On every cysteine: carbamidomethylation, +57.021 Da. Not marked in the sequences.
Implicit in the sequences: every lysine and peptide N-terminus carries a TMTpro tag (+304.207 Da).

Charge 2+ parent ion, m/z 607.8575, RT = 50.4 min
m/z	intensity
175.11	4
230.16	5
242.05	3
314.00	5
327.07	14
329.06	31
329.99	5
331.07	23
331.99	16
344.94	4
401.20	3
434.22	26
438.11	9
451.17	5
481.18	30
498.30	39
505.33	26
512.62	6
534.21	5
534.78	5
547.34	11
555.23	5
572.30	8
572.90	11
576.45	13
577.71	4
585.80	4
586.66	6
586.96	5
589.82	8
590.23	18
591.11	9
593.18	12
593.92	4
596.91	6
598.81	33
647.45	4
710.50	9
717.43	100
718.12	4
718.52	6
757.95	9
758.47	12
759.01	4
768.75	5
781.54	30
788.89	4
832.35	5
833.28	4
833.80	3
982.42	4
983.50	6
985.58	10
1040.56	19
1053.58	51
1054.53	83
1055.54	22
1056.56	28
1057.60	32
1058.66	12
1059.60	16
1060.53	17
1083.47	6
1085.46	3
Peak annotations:
717.43 → b4
498.30 → y4
598.81 → parent-H2O++
481.18 → y4-NH3
781.54 → y7
434.22 → b1
505.33 → b2
1040.56 → b7
576.45 → a3
710.50 → y6
175.11 → y1
401.20 → y3
Peptide call: EAVLPPER
Conf.: 99%
Molecular formula: C48[13C]7H92N12[15N]2O16 | Explained intensity: 36% | Organism: Streptomyces formicae | Precursor neutral mass: 1213.700 Da

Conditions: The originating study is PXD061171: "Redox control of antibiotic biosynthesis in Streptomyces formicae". organism=Streptomyces formicae. Experimental condition: material: whole-cell biomass; medium: SFM agar; time: 5 days growth. Proteolytic enzyme: trypsin. These are CID spectra acquired on Orbitrap Eclipse. The fragment scans are low resolution (about ±0.5 m/z).